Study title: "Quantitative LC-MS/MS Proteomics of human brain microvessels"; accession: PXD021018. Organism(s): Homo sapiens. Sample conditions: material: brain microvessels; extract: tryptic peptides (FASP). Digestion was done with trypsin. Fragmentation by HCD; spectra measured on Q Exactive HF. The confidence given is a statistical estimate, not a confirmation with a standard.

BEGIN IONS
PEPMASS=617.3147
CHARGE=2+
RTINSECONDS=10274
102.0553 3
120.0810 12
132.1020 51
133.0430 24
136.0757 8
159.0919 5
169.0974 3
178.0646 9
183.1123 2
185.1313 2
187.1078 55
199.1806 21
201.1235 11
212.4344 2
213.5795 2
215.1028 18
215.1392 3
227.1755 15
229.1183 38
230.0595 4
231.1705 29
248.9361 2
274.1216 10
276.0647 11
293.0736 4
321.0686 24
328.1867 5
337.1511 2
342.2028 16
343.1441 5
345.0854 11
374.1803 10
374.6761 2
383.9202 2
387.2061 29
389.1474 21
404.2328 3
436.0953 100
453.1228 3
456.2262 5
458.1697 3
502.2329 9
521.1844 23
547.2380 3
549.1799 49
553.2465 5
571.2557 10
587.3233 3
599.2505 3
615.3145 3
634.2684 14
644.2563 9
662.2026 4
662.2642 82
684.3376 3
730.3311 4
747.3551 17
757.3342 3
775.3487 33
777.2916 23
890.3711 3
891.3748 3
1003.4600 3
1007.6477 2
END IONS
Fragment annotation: 132.1020 y1 +L, 231.1705 y2 +V, 227.1755 b2 +LI, 387.2061 b3 +C[+57.0215], 547.2380 b4 +C[+57.0215], 662.2642 b5 +D, 775.3487 b6 +I, 1003.4600 b8 +LD, 328.1867 y3-H2O, 644.2563 b5-H2O, 757.3342 b6-H2O, 199.1806 a2, 634.2684 a5, 747.3551 a6, 342.2028 int(DIL), 389.1474 int(C[+57.0215]DI), 436.0953 int(C[+57.0215]C[+57.0215]D), 502.2329 int(C[+57.0215]DIL), 549.1799 int(IC[+57.0215]C[+57.0215]D), 133.0430 immonium C(cam)
Rank 1: LIC[+57.0215]C[+57.0215]DILDVL, probability 99%
PTMs: carbamidomethylation on C3 and carbamidomethylation on C4
Molecular formula: C53H92N12O17S2
Theoretical neutral mass: 1232.6145 Da
From protein: 14-3-3 protein epsilon (YWHAE, P62258)
Species: Homo sapiens
Neutral mass: 1232.615 Da
Cleavage: one end was not made by the enzyme
Order taken from the database: L7-D8